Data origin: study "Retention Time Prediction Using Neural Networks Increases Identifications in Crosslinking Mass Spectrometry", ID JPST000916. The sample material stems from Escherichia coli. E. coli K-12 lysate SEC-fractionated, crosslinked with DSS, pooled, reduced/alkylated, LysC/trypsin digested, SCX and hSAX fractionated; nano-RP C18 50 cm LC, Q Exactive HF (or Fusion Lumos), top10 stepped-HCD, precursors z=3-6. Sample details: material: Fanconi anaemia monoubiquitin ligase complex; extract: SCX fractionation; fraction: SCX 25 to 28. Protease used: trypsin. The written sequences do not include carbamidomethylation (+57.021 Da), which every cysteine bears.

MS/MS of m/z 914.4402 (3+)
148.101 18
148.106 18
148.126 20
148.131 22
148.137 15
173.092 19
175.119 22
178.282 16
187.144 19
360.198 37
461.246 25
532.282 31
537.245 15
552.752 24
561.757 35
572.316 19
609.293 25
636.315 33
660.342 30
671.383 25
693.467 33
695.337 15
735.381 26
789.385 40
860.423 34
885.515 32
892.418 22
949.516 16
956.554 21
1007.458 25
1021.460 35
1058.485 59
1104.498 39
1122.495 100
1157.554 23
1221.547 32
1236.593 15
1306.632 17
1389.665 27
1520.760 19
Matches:
* DDYRQTIETIATLVDM(ox)AEQATGQR (confidence 99%)
Error: +0.5 ppm; Bonds covered: 13 of 23; From protein: Fructokinase (mak, P23917); Organism: Escherichia coli; Observed mass: 2740.299 Da
Peak identities:
148.101 18 none
148.106 18 none
148.126 20 none
148.131 22 none
148.137 15 none
173.092 19 internal AT
175.119 22 y1
178.282 16 none
187.144 19 none
360.198 37 y3
461.246 25 y4
532.282 31 y5
537.245 15 none
552.752 24 b9-H2O++
561.757 35 b9++
572.316 19 none
609.293 25 b10-H2O++
636.315 33 none
660.342 30 y6
671.383 25 none
693.467 33 none
695.337 15 b12-H2O++
735.381 26 none
789.385 40 y7
860.423 34 y8
885.515 32 none
892.418 22 b7
949.516 16 none
956.554 21 none
1007.458 25 y9
1021.460 35 b8
1058.485 59 y10-CH4SO
1104.498 39 b9-H2O
1122.495 100 none
1157.554 23 y11-CH4SO
1221.547 32 y11
1236.593 15 none
1306.632 17 b11
1389.665 27 b12-H2O
1520.760 19 b13